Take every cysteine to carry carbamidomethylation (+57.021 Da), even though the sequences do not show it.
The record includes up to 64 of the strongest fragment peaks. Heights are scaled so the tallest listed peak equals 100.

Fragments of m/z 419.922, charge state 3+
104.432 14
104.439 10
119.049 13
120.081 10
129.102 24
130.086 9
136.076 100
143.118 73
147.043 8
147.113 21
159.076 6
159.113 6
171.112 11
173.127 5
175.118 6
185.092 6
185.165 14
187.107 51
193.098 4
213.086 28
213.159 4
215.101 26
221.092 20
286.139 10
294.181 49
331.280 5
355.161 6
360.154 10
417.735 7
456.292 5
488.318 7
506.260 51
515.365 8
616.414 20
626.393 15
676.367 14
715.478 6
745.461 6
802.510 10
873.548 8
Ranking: {"GLDVASVTVLRK": 0.99}
Formula: C55H100N16O17; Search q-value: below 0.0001; From protein: Large ribosomal subunit protein uL10 (rplJ, Q7WRE1); Species: Bordetella bronchiseptica
Annotated peaks:
y1-H2O 129.102
y1-NH3 130.086
a2 143.118
y1 147.113
b2 171.112
b3 286.139
y4 515.365
y5 616.414
y6 715.478
y7 802.510
y8 873.548

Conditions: Sample species: Bordetella bronchiseptica. French press lysis; ultracentrifugation into soluble and insoluble fractions; short SDS-PAGE stacking, one gel slice per sample, in-gel trypsin digestion; nanoLC C18 500 mm, 170 min gradient; Q Exactive HCD top-15 DDA. Conditions of this sample: material: cells; medium: Stainer-Scholte medium. The digesting enzyme was trypsin. Mass spectrometer: Q Exactive.